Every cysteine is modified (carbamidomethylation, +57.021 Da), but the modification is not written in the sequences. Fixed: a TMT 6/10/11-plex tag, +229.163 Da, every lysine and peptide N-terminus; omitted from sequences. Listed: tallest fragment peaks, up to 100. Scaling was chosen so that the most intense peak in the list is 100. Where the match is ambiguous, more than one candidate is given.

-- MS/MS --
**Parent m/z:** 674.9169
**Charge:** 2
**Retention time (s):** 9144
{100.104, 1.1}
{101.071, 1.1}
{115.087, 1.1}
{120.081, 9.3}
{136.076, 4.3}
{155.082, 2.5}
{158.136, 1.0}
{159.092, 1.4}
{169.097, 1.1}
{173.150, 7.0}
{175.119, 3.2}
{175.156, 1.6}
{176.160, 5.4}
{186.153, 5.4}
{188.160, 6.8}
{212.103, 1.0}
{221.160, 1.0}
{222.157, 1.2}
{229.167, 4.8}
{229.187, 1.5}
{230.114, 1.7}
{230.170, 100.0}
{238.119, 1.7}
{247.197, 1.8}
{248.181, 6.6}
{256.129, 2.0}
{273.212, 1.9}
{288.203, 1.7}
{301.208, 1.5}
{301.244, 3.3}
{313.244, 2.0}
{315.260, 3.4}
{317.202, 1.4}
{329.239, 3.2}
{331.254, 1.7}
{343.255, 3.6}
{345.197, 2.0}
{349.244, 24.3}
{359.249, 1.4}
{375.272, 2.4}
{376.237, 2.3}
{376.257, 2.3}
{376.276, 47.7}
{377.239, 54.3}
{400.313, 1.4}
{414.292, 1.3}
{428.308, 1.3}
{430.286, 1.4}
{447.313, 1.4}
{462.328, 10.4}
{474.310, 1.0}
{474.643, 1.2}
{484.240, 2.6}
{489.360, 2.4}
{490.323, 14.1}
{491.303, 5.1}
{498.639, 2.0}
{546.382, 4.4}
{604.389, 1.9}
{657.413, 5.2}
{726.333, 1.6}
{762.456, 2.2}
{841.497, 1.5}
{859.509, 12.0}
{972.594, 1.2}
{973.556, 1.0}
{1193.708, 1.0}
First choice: FIPGTLDK
Conf.: 0.99
Runners-up: none
Modified residues: only the fixed ones
Monoisotopic mass: 1347.8168 Da
Cleavages seen: 6 of 7
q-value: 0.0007
From protein: Ribulose-phosphate 3-epimerase (RPE2, R1CZ77)
Location: 179-186
Taxon: Emiliania huxleyi
Observed mass: 1347.819 Da
Residues the ladder does not order: G4-T5
Explained peaks: 376.28 [y1] | 491.30 [y2] | 604.39 [y3] | 762.46 [y5] | 859.51 [y6] | 972.59 [y7] | 377.24 [b1] | 490.32 [b2] | 973.56 [b7] | 359.25 [y1-NH3] | 841.50 [y6-H2O] | 349.24 [a1] | 462.33 [a2] | 155.08 [internal PG] | 238.12 [internal PGT-H2O] | 256.13 [internal PGT] | 484.24 [internal PGTLD] | 120.08 [F immonium] | 230.17 [whole tag]

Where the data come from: The material is from Emiliania huxleyi. The peptides result from digestion with trypsin. Fragmentation was carried out by HCD, with Q Exactive HF as the instrument.